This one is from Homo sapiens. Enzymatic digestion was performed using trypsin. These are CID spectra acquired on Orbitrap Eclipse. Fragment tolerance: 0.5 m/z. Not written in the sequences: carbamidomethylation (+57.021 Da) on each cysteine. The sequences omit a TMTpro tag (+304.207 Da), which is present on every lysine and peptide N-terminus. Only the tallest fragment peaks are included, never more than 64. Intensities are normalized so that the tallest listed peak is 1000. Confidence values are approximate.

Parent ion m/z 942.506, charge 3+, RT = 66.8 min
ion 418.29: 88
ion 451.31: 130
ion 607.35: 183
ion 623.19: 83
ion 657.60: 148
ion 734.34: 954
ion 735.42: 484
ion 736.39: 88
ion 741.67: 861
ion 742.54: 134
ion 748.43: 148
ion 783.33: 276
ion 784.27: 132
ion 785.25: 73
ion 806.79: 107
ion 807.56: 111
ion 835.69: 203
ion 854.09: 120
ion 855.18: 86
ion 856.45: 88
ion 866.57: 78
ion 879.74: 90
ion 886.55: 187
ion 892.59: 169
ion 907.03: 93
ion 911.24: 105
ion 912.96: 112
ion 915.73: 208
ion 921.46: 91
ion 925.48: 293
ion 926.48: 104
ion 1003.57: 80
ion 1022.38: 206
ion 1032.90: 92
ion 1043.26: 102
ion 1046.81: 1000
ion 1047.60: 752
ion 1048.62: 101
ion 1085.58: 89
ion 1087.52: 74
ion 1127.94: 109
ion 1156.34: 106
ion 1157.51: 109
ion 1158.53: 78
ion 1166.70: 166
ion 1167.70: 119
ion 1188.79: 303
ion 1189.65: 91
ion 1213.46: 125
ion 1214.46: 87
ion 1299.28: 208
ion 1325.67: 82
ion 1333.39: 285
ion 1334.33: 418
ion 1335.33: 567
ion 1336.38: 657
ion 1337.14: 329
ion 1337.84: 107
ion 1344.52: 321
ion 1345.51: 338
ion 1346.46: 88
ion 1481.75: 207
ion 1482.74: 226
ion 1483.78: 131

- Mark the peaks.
  451.31 (y_1); 607.35 (b_8 2+); 623.19 (b_3); 734.34 (y_4); 735.42 (y_4 isotope); 741.67 (y_8 2+); 783.33 (b_4); 784.27 (b_4 isotope); 806.79 (y_9 2+); 835.69 (y_10 2+); 1043.26 (b_6); 1046.81 (b_13 2+); 1156.34 (b_7); 1166.70 (y_5); 1167.70 (y_5 isotope); 1213.46 (b_8); 1214.46 (b_8 isotope); 1344.52 (b_9); 1345.51 (b_9 isotope); 1481.75 (y_8); 1482.74 (y_8 isotope)

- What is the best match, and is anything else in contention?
  CASCPYLGMPAFKPGEK, 99%

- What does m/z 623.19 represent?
  The m/z 623.19 peak is b_3, meaning the first 3 residues (CAS), charge 1+.

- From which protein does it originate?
  Anamorsin (CIAPIN1, Q6FI81), residues 285 to 301.

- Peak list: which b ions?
  b3, b4, b6, b7, b8, b9 and b13.

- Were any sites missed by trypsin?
  No.